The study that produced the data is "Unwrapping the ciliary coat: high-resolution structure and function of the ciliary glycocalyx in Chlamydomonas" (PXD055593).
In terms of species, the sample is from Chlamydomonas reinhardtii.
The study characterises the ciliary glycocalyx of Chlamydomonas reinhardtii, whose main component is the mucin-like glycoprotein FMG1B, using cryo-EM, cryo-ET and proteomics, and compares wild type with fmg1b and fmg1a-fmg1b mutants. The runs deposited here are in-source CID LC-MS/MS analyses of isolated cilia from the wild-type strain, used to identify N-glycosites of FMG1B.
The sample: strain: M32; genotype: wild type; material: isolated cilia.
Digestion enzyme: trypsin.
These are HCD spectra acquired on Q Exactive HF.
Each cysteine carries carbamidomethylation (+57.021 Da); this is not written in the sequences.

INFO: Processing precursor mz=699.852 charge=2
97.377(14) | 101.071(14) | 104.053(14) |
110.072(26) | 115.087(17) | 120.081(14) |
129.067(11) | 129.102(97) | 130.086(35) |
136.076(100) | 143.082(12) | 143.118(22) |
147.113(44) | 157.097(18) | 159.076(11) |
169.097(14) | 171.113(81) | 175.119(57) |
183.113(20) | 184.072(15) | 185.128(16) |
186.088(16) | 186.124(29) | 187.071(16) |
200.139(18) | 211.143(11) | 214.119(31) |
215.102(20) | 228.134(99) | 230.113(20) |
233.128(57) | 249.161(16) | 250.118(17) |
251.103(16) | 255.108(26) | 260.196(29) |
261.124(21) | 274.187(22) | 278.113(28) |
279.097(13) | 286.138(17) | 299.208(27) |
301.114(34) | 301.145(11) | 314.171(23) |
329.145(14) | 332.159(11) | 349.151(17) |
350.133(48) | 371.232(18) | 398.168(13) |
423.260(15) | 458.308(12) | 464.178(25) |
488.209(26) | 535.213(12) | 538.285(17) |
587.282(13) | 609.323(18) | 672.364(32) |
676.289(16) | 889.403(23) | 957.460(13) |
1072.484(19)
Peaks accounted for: y1-H2O+ 129.102, y1-NH3+ 130.086, immonium Y 136.076, a2+ 143.118, y1+ 147.113, b2+ 171.113, a3+ 200.139, int(GGV) 214.119, b3+ 228.134, y2+ 260.196, int(VDA) 286.138, int(DAN) 301.114, int(GGVD) 329.145, int(ANY) 349.151, int(YAD) 350.133, y3+ 423.260, int(DANY) 464.178, y4+ 538.285, y5+ 609.323, y8+ 957.460, y9+ 1072.484
Candidates, best first:
#1 IGGVDANYADYIK	0.99
PTMs: none
Calculated monoisotopic mass: 1397.6827 Da
Share of listed intensity explained: 49%
Backbone bonds with an ion: 9 of 12
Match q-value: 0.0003
Protein match: FAS1 domain-containing protein (CHLRE_09g394200v5, A0A2K3DDA0)
Measured neutral mass: 1397.689 Da
Peptide ends: one end was not made by the enzyme